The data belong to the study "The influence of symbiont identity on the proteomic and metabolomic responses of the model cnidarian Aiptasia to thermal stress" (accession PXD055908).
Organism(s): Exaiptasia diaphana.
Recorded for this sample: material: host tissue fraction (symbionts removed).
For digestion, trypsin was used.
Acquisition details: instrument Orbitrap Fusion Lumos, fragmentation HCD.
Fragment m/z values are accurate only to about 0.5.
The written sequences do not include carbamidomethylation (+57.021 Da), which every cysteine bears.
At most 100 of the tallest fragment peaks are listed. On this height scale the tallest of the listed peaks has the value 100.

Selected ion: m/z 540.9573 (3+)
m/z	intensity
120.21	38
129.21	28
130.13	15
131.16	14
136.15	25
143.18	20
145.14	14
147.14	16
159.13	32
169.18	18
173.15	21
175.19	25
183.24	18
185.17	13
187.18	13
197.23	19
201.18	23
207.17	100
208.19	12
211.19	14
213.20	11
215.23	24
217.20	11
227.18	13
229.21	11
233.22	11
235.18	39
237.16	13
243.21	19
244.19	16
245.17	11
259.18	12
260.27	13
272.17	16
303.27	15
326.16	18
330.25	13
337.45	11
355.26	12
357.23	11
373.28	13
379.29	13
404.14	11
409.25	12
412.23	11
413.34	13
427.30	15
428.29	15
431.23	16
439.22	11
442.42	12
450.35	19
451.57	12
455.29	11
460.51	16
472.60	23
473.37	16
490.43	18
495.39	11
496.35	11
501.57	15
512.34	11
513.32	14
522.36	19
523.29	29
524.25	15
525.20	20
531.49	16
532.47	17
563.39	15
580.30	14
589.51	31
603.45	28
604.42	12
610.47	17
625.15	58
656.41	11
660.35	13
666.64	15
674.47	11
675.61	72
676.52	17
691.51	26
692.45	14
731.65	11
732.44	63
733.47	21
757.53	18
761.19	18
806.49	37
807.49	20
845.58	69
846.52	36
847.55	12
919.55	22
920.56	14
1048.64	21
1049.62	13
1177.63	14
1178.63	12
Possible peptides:
1. TGLTAEEIDQLFKR	firm, 99%
Chemical formula: C71H117N19O24
Share of listed intensity explained: 29%
Bond coverage: 12 of 13
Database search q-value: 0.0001
Organism: Exaiptasia diaphana
Observed mass: 1619.850 Da
Residues the ladder does not order: T1-G2
Explained peaks:
120.21  immonium F
159.13  b(2)
175.19  y(1)
272.17  b(3)
303.27  y(2)
355.26  b(4)-H2O
373.28  b(4)
450.35  y(3)
460.51  y(7)++
563.39  y(4)
589.51  y(9)++
625.15  y(10)++
674.47  y(5)-NH3
675.61  y(11)++
691.51  y(5)
692.45  y(5) isotope
806.49  y(6)
807.49  y(6) isotope
919.55  y(7)
920.56  y(7) isotope
1048.64  y(8)
1049.62  y(8) isotope
1177.63  y(9)
1178.63  y(9) isotope